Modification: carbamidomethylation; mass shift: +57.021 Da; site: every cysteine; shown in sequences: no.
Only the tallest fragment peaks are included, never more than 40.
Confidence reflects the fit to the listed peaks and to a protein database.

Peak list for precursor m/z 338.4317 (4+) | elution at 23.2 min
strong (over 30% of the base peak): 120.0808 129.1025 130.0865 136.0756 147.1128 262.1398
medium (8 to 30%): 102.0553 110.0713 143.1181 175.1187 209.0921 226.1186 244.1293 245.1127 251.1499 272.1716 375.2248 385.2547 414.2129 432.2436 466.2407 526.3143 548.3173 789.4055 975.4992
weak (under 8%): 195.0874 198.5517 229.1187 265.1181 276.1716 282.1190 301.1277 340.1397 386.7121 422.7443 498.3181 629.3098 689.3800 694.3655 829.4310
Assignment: FKLHYTEGIDK
Probability: 99%
Close rivals: none close
Mods: none
Theoretical neutral mass: 1349.6980 Da
Mass error: -0.2 ppm
Intensity explained: 75%
Bonds covered: 7 of 10
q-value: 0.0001
Protein's organism: Sordaria macrospora
Observed mass: 1349.698 Da
Order not fixed by the main ion series: F1-K2, L3-H4, T6-E7
What each peak is:
y1-H2O: 129.1025
y2: 262.1398
imm(F): 120.0808
imm(Y): 136.0756
y1: 147.1128
y1-NH3: 130.0865
internal-LH: 251.1499
y2-NH3: 245.1127
b4: 526.3143
internal-LHY: 414.2129
imm(H): 110.0713
y4: 432.2436
y2-H2O: 244.1293
y3: 375.2248
imm(E): 102.0553
internal-HY: 301.1277
b5: 689.3800
internal-YT: 265.1181
b2: 276.1716
b6-H2O++: 386.7121
internal-ID: 229.1187
a4: 498.3181
Likely also present: HGSLAYLPR (3+, m/z 338.52): y1 175.1187, b2 195.0874, y2 272.1716, b3 282.1190, y3 385.2547, b5 466.2407, y4 548.3173

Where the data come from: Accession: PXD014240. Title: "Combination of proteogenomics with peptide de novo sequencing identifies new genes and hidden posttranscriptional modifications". Source species: Sordaria macrospora. Sample conditions: strain: R19027 (wild type); genotype: wild type; genome: PRJNA391581; material: mycelium; time: 7 days; medium: BMM liquid medium; method: trypsin digestion, pH 8. Proteolysis was carried out with trypsin.